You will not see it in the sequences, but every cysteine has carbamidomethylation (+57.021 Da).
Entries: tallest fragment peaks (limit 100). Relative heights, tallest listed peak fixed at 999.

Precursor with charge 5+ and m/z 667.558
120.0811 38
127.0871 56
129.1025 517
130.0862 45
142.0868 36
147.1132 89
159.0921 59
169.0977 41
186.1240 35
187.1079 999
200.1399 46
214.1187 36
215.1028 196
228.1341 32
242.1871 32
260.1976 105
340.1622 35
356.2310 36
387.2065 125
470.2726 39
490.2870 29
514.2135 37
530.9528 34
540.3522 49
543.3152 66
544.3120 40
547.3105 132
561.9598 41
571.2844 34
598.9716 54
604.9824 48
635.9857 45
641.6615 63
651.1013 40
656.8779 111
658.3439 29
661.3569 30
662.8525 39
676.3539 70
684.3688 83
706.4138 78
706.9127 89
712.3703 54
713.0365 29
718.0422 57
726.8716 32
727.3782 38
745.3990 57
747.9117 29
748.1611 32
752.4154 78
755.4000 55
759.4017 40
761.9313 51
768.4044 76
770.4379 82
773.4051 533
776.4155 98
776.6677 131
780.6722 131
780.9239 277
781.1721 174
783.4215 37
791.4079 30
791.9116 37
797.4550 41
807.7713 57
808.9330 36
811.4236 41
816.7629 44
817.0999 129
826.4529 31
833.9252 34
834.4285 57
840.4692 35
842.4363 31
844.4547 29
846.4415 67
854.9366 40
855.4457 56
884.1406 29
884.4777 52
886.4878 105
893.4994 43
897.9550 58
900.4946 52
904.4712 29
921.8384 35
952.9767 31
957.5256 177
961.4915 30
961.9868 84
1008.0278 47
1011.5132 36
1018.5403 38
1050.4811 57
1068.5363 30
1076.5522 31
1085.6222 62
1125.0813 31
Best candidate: DVNGGKIIWAKHSEMQQVNLKALPEGTEIK
Match confidence: 99%
Mods: none
Calculated mass: 3332.7551 Da
Intensity explained: 66%
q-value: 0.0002
From protein: Coatomer subunit beta' (LOC113504086, A0A7E5WNS7)
Position in protein: 309-338
Order not fixed by the main ion series: D1-V2, N3-K6, W9-K11, S13-E14, T27-E28
Ions assigned: {"129.1025": "y1-H2O", "130.0862": "y1-NH3", "147.1132": "y1", "159.0921": "Imm-W", "186.1240": "internal-GK", "187.1079": "a2", "200.1399": "internal-AK", "214.1187": "internal-VN", "215.1028": "b2", "228.1341": "internal-QV", "242.1871": "y2-H2O", "260.1976": "y2", "356.2310": "internal-NLK", "387.2065": "y7++", "490.2870": "y4", "514.2135": "internal-PEGTE", "543.3152": "y10++", "547.3105": "y5", "571.2844": "b6", "598.9716": "b16+++", "641.6615": "b17+++", "656.8779": "y12++", "658.3439": "y6-H2O", "676.3539": "y6", "684.3688": "b7", "706.4138": "y13++", "706.9127": "y13++ 13C", "718.0422": "y19+++", "755.4000": "y7-H2O", "759.4017": "b14-H2O++", "761.9313": "y14-NH3++", "768.4044": "b14++", "770.4379": "y14++", "773.4051": "y7", "797.4550": "b8", "816.7629": "b22+++", "833.9252": "b15++", "834.4285": "b15++ 13C", "846.4415": "y22+++", "884.1406": "y23+++", "884.4777": "y23+++ 13C", "886.4878": "y8", "897.9550": "b16++", "921.8384": "y24+++", "952.9767": "b17-H2O++", "957.5256": "y9", "961.9868": "b17++", "1008.0278": "y18++", "1011.5132": "b18++", "1068.5363": "b19++", "1076.5522": "y19++", "1085.6222": "y10", "1125.0813": "b20++"}

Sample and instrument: The biological material was derived from Trichoplusia ni. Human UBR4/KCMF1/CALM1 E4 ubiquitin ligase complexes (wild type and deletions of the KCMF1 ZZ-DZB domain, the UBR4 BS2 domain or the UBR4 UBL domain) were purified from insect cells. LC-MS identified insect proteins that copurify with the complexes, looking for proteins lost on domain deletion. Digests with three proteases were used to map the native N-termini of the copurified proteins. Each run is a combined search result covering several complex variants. Recorded for this sample: strain: High Five cells; material: purified recombinant human UBR4/KCMF1/CALM1 complex with copurified insect proteins; extract: HisTrap affinity and size-exclusion purification. Protein digestion was performed with Asp-N. MS/MS on Orbitrap Exploris 480, fragmentation by HCD.